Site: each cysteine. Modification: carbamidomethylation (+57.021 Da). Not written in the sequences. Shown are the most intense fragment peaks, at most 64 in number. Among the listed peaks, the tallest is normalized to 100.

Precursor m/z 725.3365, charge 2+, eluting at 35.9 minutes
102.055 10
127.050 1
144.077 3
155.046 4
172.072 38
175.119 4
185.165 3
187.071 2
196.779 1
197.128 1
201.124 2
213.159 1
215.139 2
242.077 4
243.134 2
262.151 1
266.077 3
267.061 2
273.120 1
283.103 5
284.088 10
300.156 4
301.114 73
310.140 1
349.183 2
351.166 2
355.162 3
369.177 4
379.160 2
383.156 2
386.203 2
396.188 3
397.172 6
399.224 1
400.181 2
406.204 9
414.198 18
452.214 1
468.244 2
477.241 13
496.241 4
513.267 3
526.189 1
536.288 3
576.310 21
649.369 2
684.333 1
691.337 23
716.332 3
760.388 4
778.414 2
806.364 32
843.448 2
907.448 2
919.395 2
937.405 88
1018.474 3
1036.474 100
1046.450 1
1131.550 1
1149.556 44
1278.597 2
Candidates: {"NGEIVMDDVAGSSR": "confident, 99%"}
Precursor error: +1.3 ppm
Share of listed intensity explained: 91%
Bonds covered: 12 of 13
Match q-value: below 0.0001
From protein: Uncharacterized protein (SMACR_02808, A0A8S8ZZA8)
Residues: 176-189
Species: Sordaria macrospora
Measured neutral mass: 1448.658 Da
Assigned peaks: 175.119 y1, 262.151 y2, 349.183 y3, 406.204 y4, 477.241 y5, 576.310 y6, 691.337 y7, 806.364 y8, 937.405 y9, 1036.474 y10, 1149.556 y11, 1278.597 y12, 172.072 b2, 301.114 b3, 414.198 b4, 513.267 b5, 919.395 y9-18, 1131.550 y11-18, 155.046 b2-17, 283.103 b3-18, 284.088 b3-17, 396.188 b4-18, 397.172 b4-17, 496.241 b5-17, 144.077 a2, 273.120 a3, 386.203 a4, 716.332 parent-18^2, 185.165 internal-IV-28, 187.071 internal-GE, 213.159 internal-IV, 215.139 internal-EI-28, 243.134 internal-EI, 300.156 internal-GEI, 399.224 internal-GEIV, 102.055 Imm-E

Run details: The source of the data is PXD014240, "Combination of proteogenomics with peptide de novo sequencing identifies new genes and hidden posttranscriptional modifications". The biological source of the sample is Sordaria macrospora. Recorded for this sample: strain: R19027 (wild type); genotype: wild type; genome: PRJNA391581; material: mycelium; time: 7 days; medium: BMM liquid medium; method: trypsin digestion, pH 8. Peptides were produced with trypsin as the protease.